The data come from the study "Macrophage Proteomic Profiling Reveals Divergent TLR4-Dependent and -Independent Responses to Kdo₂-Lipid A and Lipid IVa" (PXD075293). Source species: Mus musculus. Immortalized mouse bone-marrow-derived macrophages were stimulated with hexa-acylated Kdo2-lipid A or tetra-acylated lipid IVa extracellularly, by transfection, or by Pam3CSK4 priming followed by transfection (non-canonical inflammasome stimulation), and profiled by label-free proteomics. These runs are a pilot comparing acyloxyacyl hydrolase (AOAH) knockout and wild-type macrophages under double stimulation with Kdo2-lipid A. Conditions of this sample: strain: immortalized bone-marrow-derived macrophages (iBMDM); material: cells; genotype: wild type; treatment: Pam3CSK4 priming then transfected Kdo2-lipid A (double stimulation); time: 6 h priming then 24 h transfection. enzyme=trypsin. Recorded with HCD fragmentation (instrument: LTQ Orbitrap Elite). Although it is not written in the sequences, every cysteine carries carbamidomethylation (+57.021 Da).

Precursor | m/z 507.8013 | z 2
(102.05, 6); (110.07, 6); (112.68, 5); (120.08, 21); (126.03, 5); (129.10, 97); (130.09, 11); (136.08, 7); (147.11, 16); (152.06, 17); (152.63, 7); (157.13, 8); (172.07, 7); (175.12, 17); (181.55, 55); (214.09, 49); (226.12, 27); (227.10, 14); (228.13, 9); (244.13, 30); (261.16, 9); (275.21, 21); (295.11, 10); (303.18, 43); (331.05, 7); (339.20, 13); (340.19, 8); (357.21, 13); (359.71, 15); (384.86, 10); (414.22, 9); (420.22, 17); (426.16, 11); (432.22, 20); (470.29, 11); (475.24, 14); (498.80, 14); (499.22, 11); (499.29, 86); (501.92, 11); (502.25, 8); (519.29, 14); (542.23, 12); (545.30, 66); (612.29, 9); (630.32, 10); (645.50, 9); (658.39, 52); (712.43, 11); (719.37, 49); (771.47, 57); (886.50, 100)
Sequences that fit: {"KDLIIEQR": 0.99}
Explained intensity: 51% | Protein: Vigilin (Hdlbp, Q8VDJ3) | Observed mass: 1013.588 Da | Peptide ends: one end was not made by the enzyme
Fragment ions: 175.12 y1+, 303.18 y2+, 432.22 y3+, 545.30 y4+, 658.39 y5+, 771.47 y6+, 886.50 y7+, 244.13 b2+, 357.21 b3+, 470.29 b4+, 712.43 b6+, 226.12 b2-H2O+, 227.10 b2-NH3+, 339.20 b3-H2O+, 340.19 b3-NH3+, 498.80 prec-H2O++, 499.29 prec-NH3++, 102.05 immonium E